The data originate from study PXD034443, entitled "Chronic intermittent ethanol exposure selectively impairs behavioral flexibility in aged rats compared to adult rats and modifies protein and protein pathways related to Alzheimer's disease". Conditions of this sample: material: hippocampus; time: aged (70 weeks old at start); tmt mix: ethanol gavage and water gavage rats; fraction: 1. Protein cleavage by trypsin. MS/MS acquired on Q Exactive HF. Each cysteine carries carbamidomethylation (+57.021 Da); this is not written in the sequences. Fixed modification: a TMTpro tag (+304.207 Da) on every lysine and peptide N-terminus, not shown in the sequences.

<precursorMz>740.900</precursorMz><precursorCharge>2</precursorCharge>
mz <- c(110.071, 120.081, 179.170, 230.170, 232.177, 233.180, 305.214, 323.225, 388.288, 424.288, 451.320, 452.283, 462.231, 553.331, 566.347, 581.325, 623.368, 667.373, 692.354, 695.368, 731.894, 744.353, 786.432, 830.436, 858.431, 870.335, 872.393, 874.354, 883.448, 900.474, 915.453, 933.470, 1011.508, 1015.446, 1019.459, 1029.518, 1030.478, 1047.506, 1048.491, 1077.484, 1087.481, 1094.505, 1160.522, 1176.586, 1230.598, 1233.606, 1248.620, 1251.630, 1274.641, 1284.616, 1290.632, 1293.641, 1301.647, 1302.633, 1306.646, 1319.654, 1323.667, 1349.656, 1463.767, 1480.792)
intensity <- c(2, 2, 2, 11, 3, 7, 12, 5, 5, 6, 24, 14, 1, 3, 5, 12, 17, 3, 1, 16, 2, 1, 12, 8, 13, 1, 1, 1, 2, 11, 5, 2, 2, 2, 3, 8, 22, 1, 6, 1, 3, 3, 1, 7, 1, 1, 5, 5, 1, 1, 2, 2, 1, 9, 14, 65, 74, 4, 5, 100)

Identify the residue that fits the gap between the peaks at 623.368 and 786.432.
Observed difference: 163.064. Matching residue: tyrosine (Y). Residue mass: 163.063.

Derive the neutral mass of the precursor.
That works out to 1479.785 Da: (m/z − 1.00728) × 2.

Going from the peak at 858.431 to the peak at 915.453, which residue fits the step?
Peak-to-peak difference 57.022; matches glycine (G), residue mass 57.021.

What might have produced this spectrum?
FENYGDK, confident, 99%

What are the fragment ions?
imm F 120.081 | tag ion 305.214 | a(1) 424.288 | y(1) 451.320 | b(1) 452.283 | a(2) 553.331 | y(2) 566.347 | b(2) 581.325 | y(3) 623.368 | a(3) 667.373 | b(3) 695.368 | prec-H2O++ 731.894 | y(4) 786.432 | a(4) 830.436 | b(4) 858.431 | y(5)-NH3 883.448 | y(5) 900.474 | b(5) 915.453 | y(6)-H2O 1011.508 | y(6) 1029.518 | b(6) 1030.478 | prec 1480.792

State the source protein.
Heterogeneous nuclear ribonucleoprotein U-like 1 (Hnrnpul1, D4A962), residues 318 to 324.